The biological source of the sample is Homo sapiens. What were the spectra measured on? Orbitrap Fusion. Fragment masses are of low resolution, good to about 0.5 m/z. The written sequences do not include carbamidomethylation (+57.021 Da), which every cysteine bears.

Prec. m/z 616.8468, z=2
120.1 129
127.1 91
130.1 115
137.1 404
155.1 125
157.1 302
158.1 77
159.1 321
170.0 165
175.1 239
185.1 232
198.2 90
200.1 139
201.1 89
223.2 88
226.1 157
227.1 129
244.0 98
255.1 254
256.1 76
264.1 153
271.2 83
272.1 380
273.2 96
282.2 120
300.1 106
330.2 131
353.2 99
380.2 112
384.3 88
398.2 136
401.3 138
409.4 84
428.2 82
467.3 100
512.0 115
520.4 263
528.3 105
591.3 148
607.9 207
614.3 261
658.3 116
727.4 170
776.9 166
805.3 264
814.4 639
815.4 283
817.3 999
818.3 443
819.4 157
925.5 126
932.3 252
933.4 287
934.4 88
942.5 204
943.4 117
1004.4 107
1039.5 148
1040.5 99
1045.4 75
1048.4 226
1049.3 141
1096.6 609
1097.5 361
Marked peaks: {"120.1": "F immonium", "185.1": "y1", "264.1": "y2-18", "282.2": "y2", "353.2": "y3", "401.3": "b4-18", "467.3": "y4", "520.4": "y9^2+", "607.9": "precursor-18^2+", "614.3": "y5", "727.4": "y6", "814.4": "y7", "815.4": "y7 13C", "925.5": "y8-17", "942.5": "y8", "943.4": "y8 13C", "1039.5": "y9", "1040.5": "y9 13C", "1048.4": "b10", "1049.3": "b10 13C", "1096.6": "y10", "1097.5": "y10 13C"}
Peptide: K[+8.0142]GPQSLFNAPR[+10.0083], probability 99%
Bonds covered: 10 of 10 | Protein: 28S rRNA (cytosine(4447)-C(5))-methyltransferase (NOP2, P46087) | Protein positions: 92-102 | Stretches of unproven order: none